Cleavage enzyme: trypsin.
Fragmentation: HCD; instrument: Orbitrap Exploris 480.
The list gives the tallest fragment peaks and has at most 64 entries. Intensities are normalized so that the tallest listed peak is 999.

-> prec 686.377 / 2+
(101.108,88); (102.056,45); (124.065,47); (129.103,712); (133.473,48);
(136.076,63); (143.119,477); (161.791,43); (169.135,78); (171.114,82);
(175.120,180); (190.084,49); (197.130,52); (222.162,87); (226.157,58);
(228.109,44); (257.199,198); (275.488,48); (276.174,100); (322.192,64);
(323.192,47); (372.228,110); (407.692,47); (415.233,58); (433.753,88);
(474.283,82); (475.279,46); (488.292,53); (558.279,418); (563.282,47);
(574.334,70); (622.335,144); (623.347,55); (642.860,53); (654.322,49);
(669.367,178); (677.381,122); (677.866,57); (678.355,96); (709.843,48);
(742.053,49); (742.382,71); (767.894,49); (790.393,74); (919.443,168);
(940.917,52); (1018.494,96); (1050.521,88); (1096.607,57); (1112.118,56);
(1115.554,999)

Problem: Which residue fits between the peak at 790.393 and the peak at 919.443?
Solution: Here the gap is 129.050, a match for glutamate (E) with its residue mass of 129.043.

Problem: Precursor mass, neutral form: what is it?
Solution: Applying (m/z − 1.00728) × 2 yields 1370.739 Da.

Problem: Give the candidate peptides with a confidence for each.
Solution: KKPVENSDLWR
Confidence: 99%

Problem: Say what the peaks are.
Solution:
101.108	a1
102.056	E immonium
169.135	PV-CO internal
175.120	y1
197.130	PV internal
226.157	KP internal
257.199	b2
474.283	y3
558.279	y9^2
622.335	y10^2
677.381	parent-H2O^2
677.866	parent-NH3^2
790.393	y6
919.443	y7
1018.494	y8
1115.554	y9

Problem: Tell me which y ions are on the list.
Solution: y1, y3, y6, y7, y8, y9 and y10.

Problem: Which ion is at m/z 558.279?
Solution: m/z 558.279: y9^2, the last 9 residues (PVENSDLWR), charge 2+.

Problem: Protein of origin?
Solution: Ribonuclease H (rnhA, A0A8S0W4J3), residues 96 to 106.